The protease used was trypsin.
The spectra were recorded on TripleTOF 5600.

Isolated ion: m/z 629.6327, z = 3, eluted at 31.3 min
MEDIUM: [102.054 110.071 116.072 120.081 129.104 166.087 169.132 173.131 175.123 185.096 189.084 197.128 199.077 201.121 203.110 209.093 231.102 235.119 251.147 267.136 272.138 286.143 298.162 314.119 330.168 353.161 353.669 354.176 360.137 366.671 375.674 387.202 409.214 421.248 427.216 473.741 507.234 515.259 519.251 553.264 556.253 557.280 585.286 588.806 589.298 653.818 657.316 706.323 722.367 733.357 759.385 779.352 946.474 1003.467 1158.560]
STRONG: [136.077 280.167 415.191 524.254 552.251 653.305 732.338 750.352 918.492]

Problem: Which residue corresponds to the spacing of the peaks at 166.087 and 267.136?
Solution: Observed 101.049, residue mass 101.048, matched to threonine (T).

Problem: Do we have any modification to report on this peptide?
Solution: Nope.

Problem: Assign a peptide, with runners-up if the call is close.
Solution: REEHPTPVTEEVESTF (very strong)

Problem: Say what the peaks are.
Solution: 102.054: imm. E | 110.071: imm. H | 120.081: imm. F | 166.087: y1 | 169.132: PV-CO internal | 197.128: PV internal | 201.121: VT internal | 235.119: HP internal | 267.136: y2 | 330.168: VTE internal | 360.137: TEE internal | 366.671: b6-H2O 2+ | 375.674: b6 2+ | 387.202: a3 | 415.191: b3 | 427.216: PVTE internal | 473.741: b8 2+ | 515.259: b9-H2O 2+ | 524.254: b9 2+ | 552.251: b4 | 653.305: b11 2+ | 732.338: b6-H2O | 750.352: b6 | 946.474: b8 | 1158.560: b10-H2O

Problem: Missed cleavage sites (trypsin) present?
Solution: Missed cleavages: 1; C-terminal to R1.

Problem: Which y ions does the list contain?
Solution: y1 and y2.

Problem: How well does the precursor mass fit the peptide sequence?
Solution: m/z calculated: 629.6304. Resulting error: +3.6 ppm.

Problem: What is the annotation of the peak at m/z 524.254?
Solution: The peak at m/z 524.254 is the ion b9 2+, which here means the first 9 residues (REEHPTPVT), charge 2+.